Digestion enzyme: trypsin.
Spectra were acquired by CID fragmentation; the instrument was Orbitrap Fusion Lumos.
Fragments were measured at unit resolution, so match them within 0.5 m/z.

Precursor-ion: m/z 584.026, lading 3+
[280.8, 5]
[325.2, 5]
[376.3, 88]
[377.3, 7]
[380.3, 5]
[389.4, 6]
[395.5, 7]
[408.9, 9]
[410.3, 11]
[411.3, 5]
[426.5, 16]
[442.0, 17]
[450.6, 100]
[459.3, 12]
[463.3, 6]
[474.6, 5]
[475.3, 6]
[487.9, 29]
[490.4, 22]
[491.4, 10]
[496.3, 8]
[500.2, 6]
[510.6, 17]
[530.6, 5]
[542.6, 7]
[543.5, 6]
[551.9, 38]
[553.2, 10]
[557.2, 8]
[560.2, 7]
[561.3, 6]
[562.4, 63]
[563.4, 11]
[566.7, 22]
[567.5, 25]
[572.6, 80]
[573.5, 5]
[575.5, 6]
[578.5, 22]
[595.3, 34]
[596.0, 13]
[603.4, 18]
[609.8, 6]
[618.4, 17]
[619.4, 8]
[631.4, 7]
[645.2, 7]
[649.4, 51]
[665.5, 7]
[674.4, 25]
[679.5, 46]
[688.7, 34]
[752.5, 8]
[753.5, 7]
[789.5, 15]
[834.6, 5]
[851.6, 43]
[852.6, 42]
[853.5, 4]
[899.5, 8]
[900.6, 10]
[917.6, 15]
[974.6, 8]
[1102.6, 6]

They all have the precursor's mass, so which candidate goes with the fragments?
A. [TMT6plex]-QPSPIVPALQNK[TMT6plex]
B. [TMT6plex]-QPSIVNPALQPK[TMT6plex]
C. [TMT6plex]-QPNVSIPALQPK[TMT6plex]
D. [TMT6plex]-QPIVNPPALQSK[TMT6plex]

Choice A, [TMT6plex]-QPSPIVPALQNK[TMT6plex]. Number of matched b and y ions: 9 for A, 3 for B, 2 for C and 3 for D.

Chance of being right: 0.99
Matched peaks: 376.3 (y1); 377.3 (y1 M+1); 426.5 (b6 2+); 450.6 (y6 2+); 490.4 (y2); 510.6 (b8 2+); 566.7 (b9 2+); 578.5 (prec-H2O 3+); 618.4 (y3); 619.4 (y3 M+1); 752.5 (b5); 851.6 (b6); 899.5 (y6)